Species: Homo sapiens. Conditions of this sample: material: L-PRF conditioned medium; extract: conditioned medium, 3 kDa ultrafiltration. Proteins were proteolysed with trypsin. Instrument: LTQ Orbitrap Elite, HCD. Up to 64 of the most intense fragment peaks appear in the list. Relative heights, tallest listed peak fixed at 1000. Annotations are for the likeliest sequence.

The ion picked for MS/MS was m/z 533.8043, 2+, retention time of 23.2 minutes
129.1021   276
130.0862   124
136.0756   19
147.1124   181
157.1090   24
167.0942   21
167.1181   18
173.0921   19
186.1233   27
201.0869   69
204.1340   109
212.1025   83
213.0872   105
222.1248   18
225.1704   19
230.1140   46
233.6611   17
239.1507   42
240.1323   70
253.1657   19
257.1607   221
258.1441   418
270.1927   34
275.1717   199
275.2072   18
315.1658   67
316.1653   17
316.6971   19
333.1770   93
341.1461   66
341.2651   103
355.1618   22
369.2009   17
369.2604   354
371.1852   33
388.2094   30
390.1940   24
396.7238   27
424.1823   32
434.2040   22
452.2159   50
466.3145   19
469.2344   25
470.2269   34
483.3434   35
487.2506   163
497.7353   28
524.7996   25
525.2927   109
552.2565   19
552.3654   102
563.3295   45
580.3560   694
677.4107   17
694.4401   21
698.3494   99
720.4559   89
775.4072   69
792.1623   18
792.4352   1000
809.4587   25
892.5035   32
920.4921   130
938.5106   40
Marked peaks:
m/z 147.1124: y1 +K
m/z 275.1717: y2 +Q
m/z 390.1940: y3 +D
m/z 487.2506: y4 +P
m/z 698.3494: y6 +PN
m/z 270.1927: b2 +RL
m/z 369.2604: b3 +V
m/z 466.3145: b4 +P
m/z 233.6611: b4^2
m/z 580.3560: b5 +N
m/z 677.4107: b6 +P
m/z 792.4352: b7 +D
m/z 396.7238: b7^2
m/z 920.4921: b8 +Q
m/z 129.1021: y1-H2O
m/z 130.0862: y1-NH3
m/z 257.1607: y2-H2O
m/z 258.1441: y2-NH3
m/z 469.2344: y4-H2O
m/z 470.2269: y4-NH3
m/z 253.1657: b2-NH3
m/z 563.3295: b5-NH3
m/z 775.4072: b7-NH3
m/z 388.2094: b7-NH3^2
m/z 341.2651: a3
m/z 552.3654: a5
m/z 892.5035: a8
m/z 524.7996: precursor-H2O^2
m/z 525.2927: precursor-NH3^2
m/z 212.1025: int. PN
m/z 213.0872: int. PD
m/z 341.1461: int. PDQ
m/z 424.1823: int. PNPD
Top hit: RLVPNPDQK, confident, 99%
Elemental formula: C46H79N15O14
Calculated monoisotopic mass: 1065.5931 Da
Share of listed intensity explained: 81%
Bonds covered: 7 of 8
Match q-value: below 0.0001
Protein: Thrombospondin-1 (THBS1, P07996)
Species: Homo sapiens
Neutral mass: 1065.594 Da
Stretches of unproven order: R1-L2